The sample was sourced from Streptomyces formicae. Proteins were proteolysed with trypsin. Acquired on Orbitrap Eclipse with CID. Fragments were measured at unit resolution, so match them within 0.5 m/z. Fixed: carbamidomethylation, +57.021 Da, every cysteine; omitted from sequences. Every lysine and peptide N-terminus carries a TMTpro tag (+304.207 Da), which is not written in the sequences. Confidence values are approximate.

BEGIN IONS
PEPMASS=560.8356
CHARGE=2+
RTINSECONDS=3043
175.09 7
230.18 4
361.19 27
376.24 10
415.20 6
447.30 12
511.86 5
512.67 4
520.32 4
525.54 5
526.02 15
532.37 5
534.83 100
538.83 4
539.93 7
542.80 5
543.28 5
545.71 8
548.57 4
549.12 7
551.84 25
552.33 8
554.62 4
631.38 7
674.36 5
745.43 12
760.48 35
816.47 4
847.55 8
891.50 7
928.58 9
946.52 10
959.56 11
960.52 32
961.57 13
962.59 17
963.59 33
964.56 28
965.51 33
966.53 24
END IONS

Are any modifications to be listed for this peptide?
No, nothing to report.

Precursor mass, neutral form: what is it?
1119.657 Da, where the mass equals 2 times (m/z − 1.00728).

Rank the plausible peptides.
AAIAESVR
Confidence: 0.99

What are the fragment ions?
175.09 is y1 | 361.19 is y3 | 674.36 is y6 | 745.43 is y7 | 376.24 is b1 | 447.30 is b2 | 631.38 is b4 | 760.48 is b5 | 847.55 is b6 | 946.52 is b7 | 543.28 is y5-18 | 928.58 is b7-18 | 532.37 is a3 | 551.84 is precursor-18^2

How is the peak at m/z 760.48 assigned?
Assignment for m/z 760.48: b5, i.e. the first 5 residues (AAIAE), charge 1+.